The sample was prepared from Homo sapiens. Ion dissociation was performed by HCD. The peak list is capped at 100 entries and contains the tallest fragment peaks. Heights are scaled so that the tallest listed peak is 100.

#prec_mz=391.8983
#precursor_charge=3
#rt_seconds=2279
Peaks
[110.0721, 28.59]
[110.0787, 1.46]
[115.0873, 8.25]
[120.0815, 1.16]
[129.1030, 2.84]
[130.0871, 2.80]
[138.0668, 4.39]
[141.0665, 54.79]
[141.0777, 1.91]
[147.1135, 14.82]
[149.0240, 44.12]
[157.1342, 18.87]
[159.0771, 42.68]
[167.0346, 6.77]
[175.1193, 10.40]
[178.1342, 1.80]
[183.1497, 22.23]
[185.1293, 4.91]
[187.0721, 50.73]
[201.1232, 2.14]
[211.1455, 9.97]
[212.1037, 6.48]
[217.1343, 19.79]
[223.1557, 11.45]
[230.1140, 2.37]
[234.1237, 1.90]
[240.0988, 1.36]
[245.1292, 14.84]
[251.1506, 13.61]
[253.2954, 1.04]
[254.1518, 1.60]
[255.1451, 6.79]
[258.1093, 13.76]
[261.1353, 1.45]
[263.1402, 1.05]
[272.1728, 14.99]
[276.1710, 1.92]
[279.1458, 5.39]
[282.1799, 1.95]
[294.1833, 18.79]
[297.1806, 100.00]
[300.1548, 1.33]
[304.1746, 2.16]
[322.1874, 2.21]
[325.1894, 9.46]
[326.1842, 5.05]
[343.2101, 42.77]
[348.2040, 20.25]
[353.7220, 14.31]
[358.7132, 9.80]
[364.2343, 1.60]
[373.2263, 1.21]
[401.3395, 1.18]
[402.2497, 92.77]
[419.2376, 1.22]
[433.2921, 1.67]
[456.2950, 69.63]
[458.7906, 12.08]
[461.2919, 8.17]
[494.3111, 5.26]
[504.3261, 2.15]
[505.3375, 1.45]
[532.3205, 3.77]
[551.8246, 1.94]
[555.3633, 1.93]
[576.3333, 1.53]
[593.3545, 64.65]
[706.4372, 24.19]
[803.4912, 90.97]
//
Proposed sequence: ADALPLHIAPR
Confidence in the match: almost certain, 99%
Mods: none; Elemental formula: C53H88N16O14; Error: +5.5 ppm; Bond coverage: 10 of 10; From protein: E3 ubiquitin-protein ligase ZNRF1 (ZNRF1, Q8ND25); Position in protein: 125-135; Taxon: Homo sapiens; Residues whose order the peaks leave open: none
Explained peaks: 110.07: Imm-H | 157.13: internal AL-CO | 159.08: a2 | 175.12: y1 | 183.15: internal LP-CO | 185.13: internal AL | 187.07: b2 | 211.15: internal LP | 223.16: internal LH-CO | 230.11: a3 | 240.10: b3-H2O | 251.15: internal LH | 255.15: y2-NH3 | 258.11: b3 | 272.17: y2 | 282.18: internal ALP | 297.18: y5^2 | 300.15: internal DAL | 322.19: internal HIA | 326.18: y3-NH3 | 343.21: y3 | 348.20: internal PLH | 353.72: y6^2 | 364.23: internal LHI | 402.25: y7^2 | 456.30: y4 | 458.79: y8^2 | 461.29: internal LPLH | 494.31: y9^2 | 551.82: y10^2 | 576.33: y5-NH3 | 593.35: y5 | 706.44: y6 | 803.49: y7